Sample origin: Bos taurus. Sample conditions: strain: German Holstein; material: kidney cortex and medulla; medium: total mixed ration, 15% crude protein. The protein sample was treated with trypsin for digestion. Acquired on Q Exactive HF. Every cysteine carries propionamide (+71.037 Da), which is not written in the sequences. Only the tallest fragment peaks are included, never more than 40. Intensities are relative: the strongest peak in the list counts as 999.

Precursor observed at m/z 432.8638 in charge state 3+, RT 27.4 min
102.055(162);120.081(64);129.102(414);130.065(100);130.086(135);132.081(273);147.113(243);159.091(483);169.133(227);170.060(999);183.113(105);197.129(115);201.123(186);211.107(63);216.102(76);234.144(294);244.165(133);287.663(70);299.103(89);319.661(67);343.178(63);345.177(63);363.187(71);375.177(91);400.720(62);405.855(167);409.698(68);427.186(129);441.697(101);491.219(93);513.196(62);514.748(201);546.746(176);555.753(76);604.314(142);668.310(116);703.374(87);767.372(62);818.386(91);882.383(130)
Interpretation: WEVDEM(ox)KESK, confident
Mods: oxidation on M6
Monoisotopic mass: 1295.5704 Da
Share of listed intensity explained: 45%
Bond coverage: 6 of 9
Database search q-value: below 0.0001
Protein match: Calnexin (CANX, A7Z066)
Residues: 105-114
Protein's organism: Bos taurus
Order not shown by the fragments: E2-V3, D4-E5, M6-K7
Marked peaks: 102.055 is Imm-E; 129.102 is y1-H2O; 130.086 is y1-NH3; 147.113 is y1; 159.091 is Imm-W; 234.144 is y2; 287.663 is y5-CH4SO++; 319.661 is y5++; 345.177 is y3-H2O; 363.187 is y3; 375.177 is y6-H2O++; 409.698 is y7-CH4SO++; 427.186 is parent-NH3+++; 441.697 is y7++; 546.746 is y9-H2O++; 555.753 is y9++; 818.386 is y7-CH4SO; 882.383 is y7